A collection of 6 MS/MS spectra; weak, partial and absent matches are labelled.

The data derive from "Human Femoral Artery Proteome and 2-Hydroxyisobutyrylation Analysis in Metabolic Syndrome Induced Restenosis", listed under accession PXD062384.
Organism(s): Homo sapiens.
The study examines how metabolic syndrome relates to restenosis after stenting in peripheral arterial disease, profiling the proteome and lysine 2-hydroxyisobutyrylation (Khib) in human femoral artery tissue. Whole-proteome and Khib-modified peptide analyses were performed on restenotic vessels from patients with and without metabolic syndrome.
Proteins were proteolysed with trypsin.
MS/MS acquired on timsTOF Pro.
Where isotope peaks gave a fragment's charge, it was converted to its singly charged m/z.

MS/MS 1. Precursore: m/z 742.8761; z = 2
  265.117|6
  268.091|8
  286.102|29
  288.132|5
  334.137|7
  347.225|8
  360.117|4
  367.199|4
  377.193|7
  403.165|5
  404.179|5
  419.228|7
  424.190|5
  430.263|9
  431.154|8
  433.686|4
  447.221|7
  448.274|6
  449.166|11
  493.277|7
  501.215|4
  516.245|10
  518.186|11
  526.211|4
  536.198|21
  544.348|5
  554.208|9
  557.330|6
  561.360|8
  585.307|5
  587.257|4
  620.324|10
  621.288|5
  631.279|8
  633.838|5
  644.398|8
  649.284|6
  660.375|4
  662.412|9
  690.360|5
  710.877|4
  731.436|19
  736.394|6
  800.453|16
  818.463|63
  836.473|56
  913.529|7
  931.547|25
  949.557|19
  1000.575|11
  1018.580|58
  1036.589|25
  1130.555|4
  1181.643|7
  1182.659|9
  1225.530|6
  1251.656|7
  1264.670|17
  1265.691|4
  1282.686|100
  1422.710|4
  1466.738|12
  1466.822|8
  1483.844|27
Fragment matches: none
Proposed peptide: unidentified

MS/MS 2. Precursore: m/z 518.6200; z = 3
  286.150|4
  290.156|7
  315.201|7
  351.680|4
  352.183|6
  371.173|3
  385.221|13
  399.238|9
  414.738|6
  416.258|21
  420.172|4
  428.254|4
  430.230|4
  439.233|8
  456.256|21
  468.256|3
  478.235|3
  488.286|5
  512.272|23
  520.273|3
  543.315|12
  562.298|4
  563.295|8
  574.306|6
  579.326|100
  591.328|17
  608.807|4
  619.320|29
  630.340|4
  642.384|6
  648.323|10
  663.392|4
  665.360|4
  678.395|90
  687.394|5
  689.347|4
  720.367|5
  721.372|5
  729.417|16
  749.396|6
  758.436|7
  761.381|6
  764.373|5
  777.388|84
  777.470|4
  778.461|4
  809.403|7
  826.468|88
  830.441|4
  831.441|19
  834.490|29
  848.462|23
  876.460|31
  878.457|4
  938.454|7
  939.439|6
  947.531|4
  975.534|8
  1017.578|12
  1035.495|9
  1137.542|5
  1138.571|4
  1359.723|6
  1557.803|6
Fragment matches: 416.258 = y(3) +LQR; 579.326 = y(4) +Y; 678.395 = y(5) +V; 777.470 = y(6) +V; 834.490 = y(7) +G; 385.221 = b(3) +RLN[Deamidated]; 456.256 = b(4) +A; 619.320 = b(5) +Y; 720.367 = b(6) +T; 777.388 = b(7) +G; 876.460 = b(8) +V; 975.534 = b(9) +V; 1138.571 = b(10) +Y; 286.150 = y(2)-NH3; 399.238 = y(3)-NH3; 562.298 = y(4)-NH3; 439.233 = b(4)-NH3; 351.680 = b(6)-H2O 2+; 591.328 = a(5); 749.396 = a(7); 848.462 = a(8); 947.531 = a(9)
Proposed peptide: RLN[Deamidated]AYTGVVYLQR
Confidence in the match: 90%
Formula: C70H112N20O20 | Theoretical neutral mass: 1552.8362 Da | Precursor mass error: +1.3 ppm | Matched intensity: 59% | Organism: Homo sapiens | Stretches of unproven order: R1-N3, L11-R13

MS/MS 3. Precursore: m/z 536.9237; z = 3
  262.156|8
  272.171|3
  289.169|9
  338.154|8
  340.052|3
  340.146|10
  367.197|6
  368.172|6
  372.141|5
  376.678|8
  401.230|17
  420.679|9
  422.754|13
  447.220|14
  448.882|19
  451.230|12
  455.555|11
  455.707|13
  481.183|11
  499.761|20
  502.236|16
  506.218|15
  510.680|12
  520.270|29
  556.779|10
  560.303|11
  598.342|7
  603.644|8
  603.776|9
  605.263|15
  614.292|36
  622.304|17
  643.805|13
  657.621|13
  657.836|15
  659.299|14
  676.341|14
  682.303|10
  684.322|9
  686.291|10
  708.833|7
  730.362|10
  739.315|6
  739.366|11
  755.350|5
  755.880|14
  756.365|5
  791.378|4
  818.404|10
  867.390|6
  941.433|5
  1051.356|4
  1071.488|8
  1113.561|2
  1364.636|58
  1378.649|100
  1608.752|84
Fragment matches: 272.171 = y(2) +PR; 598.342 = y(5) +PTQ; 499.761 = y(8) 2+ +RN[Deamidated]E; 556.779 = y(9) 2+ +N; 614.292 = y(10) 2+ +D; 1364.636 = y(11) +H; 739.366 = y(12) 2+ +L; 506.218 = b(8) 2+; 605.263 = b(10) 2+ +PT; 730.362 = y(12)-H2O 2+; 708.833 = b(12)-H2O 2+; 1608.752 = parent
Proposed peptide: MLHDNRN[Deamidated]EPTQPR
Confidence in the match: 65%
Close rivals: MLHDN[Deamidated]RNEPTQPR, 30%
The peaks do not settle the modification site.
Organism: Homo sapiens

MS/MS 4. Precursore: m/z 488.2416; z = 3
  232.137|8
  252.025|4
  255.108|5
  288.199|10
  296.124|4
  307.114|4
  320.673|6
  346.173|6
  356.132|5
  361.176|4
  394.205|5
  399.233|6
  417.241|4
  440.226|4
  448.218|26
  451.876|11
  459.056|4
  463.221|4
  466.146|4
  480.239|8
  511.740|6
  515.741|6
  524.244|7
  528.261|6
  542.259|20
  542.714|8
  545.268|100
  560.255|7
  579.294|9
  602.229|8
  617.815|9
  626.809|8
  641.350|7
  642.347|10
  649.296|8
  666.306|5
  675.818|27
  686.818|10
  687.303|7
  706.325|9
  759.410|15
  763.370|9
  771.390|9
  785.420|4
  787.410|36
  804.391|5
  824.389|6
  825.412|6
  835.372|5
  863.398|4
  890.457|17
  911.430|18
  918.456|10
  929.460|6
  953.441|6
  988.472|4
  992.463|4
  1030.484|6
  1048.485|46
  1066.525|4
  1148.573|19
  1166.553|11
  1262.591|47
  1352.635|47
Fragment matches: 232.137 = y(2) +GR; 448.218 = y(4) +SE; 545.268 = y(5) +P; 1262.591 = y(11); 320.673 = b(6) 2+; 787.410 = b(7) +F; 394.205 = b(7) 2+; 918.456 = b(8) +M; 666.306 = y(12)-H2O 2+; 759.410 = a(7); 890.457 = a(8); 440.226 = int(N[Deamidated]RPA)
Proposed peptide: LSN[Deamidated]RPAFMPSEGR
Confidence in the match: 90%
Formula: C62H99N19O20S | Theoretical neutral mass: 1461.7034 Da | Precursor mass error: -0.3 ppm | Matched intensity: 37% | Organism: Homo sapiens | Stretches of unproven order: L1-S2, N3-A6, S10-E11, G12-R13

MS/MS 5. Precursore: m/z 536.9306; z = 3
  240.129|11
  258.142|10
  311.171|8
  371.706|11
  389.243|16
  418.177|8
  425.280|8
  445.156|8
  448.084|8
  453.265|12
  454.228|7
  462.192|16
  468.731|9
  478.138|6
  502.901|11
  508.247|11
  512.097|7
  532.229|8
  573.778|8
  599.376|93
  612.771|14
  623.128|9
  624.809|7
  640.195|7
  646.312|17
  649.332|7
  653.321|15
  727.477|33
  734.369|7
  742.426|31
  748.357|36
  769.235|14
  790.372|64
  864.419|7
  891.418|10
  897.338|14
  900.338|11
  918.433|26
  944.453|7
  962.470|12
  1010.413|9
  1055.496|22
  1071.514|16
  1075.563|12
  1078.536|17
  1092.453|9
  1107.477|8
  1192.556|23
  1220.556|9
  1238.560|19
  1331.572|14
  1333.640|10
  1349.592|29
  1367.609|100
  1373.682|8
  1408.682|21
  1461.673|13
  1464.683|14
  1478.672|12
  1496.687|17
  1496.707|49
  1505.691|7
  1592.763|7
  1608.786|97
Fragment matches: 389.243 = y(3) +LEK; 599.376 = y(5) +PL; 727.477 = y(6) +K; 1078.536 = y(8) +C[Cysteinyl]E; 1238.560 = y(9) +C[Carbamidomethyl]; 1367.609 = y(10) +E; 748.357 = y(11) 2+ +K; 1010.413 = b(7); 1107.477 = b(8) +P; 1220.556 = b(9) +L; 1333.640 = b(10) +L; 1349.592 = y(10)-H2O; 1478.672 = y(11)-NH3; 1192.556 = a(9); 1608.786 = parent; 418.177 = int(KEC[Carbamidomethyl]); 512.097 = int(EC[Carbamidomethyl]C[Cysteinyl]); 640.195 = int(KEC[Carbamidomethyl]C[Cysteinyl])
Proposed peptide: LKEC[Carbamidomethyl]C[Cysteinyl]EKPLLEK
Confidence in the match: 85%
Close rivals: none of these, 15%
Formula: C67H117N17O22S3 | Theoretical neutral mass: 1607.7721 Da | Precursor mass error: -1.3 ppm | Matched intensity: 46% | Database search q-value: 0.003 | Organism: Homo sapiens | Stretches of unproven order: C5-E6, E11-K12

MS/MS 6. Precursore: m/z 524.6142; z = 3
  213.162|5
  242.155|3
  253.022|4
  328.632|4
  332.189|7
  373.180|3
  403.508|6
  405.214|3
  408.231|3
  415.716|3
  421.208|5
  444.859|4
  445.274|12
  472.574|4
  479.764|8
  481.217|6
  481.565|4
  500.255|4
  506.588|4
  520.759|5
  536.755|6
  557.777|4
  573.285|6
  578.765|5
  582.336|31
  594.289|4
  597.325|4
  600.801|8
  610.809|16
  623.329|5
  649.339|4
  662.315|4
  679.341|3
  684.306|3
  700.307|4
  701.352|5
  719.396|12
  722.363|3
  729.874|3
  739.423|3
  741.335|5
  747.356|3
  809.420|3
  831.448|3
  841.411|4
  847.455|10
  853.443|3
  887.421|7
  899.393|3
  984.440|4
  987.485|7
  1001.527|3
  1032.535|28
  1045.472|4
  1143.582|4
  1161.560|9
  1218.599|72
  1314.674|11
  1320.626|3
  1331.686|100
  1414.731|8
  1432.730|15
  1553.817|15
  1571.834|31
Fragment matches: 445.274 = y(5); 582.336 = y(6) +H; 719.396 = y(7) +H; 847.455 = y(8) +Q; 1032.535 = y(10) +GQ; 1218.599 = y(12) +GE; 1331.686 = y(13) +I; 1432.730 = y(14) +T; 597.325 = b(6); 853.443 = b(8) +QQ; 649.339 = b(12) 2+; 415.716 = y(8)-NH3 2+; 600.801 = y(12)-H2O 2+; 1414.731 = y(14)-H2O; 213.162 = a(2); 1571.834 = parent
Proposed peptide: [Delta:H(2)C(2)]-LTIGEGQQHHLGGAK
Confidence in the match: 60%
Close rivals: none of these, 40%